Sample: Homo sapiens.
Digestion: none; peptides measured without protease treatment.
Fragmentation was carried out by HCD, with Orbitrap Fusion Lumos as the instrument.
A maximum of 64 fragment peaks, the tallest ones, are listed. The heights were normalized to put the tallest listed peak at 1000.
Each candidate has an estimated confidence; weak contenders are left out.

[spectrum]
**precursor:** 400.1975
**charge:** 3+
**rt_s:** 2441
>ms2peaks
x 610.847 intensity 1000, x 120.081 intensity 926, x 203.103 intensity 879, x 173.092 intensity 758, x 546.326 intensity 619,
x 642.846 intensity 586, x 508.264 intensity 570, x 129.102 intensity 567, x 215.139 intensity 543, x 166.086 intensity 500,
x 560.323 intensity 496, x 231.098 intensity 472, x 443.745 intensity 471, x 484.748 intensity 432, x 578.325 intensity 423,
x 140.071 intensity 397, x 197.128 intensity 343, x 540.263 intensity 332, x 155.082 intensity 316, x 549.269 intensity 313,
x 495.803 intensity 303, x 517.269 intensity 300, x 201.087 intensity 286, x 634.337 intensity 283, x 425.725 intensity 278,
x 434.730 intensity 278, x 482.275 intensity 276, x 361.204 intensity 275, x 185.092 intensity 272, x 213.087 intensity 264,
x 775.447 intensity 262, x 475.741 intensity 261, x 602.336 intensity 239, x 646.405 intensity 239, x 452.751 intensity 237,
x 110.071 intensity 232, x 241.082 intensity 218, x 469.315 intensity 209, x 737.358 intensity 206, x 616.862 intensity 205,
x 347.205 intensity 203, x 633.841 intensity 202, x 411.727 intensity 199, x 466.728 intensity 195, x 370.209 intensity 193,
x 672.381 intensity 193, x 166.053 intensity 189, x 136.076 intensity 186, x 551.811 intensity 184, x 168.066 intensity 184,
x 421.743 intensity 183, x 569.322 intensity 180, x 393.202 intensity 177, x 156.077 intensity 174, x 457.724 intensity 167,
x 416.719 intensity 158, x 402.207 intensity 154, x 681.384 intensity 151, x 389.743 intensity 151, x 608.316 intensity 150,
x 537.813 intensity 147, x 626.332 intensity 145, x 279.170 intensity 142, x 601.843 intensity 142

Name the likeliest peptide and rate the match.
{"TEEEM(ox)RKLF": "95%"}

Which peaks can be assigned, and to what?
120.08 (imm F), 166.09 (y1), 203.10 (a2), 213.09 (b2-H2O), 231.10 (b2), 279.17 (y2), 452.75 (y7-CH4SO²⁺), 475.74 (y7-H2O²⁺), 484.75 (y7²⁺), 517.27 (y8-CH4SO²⁺), 540.26 (y8-H2O²⁺), 549.27 (y8²⁺), 646.41 (y5-CH4SO), 775.45 (y6-CH4SO)

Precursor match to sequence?
The calculated m/z is 400.1973, so the error is +0.6 ppm.

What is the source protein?
Non-POU domain-containing octamer-binding protein (NONO, Q15233), residues 86 to 94.

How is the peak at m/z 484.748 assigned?
m/z 484.748 is labelled y7²⁺, which refers to the last 7 residues (EEMRKLF), charge 2+.

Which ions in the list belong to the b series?
b2.